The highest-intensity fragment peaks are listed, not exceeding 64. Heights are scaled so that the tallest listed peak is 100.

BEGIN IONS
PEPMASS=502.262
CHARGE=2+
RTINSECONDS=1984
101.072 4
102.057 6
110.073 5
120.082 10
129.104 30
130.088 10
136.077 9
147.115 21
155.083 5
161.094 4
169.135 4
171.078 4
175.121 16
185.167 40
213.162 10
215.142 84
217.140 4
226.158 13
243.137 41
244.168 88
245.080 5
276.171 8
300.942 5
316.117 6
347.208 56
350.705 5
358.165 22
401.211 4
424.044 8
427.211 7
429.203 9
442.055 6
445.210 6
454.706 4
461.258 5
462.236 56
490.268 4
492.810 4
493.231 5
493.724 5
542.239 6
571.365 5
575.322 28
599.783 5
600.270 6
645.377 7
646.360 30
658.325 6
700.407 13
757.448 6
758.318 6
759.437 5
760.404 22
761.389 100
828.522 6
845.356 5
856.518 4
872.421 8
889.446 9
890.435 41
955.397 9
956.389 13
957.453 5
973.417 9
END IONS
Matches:
1) TSDPLVESR [fairly confident, 90%]
Molecular formula: C41H70N12O17
Calculated mass: 1002.4982 Da
Explained intensity: 5%
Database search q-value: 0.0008
Measured neutral mass: 1002.509 Da
Order not shown by the fragments: T1-D3, P4-L5, V6-S8
Fragment matches: 161.094 a2; 171.078 b2-18; 175.121 y1; 350.705 y6^2+; 490.268 y4; 700.407 y6

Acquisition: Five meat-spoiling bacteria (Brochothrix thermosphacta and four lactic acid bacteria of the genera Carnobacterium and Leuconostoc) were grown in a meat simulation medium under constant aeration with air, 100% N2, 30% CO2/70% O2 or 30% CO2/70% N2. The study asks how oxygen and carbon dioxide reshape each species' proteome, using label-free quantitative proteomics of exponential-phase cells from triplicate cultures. Sample conditions: material: bacterial cells; medium: meat simulation medium; time: exponential growth phase. Proteolysis: trypsin. Instrument = Q Exactive HF-X; fragmentation = HCD.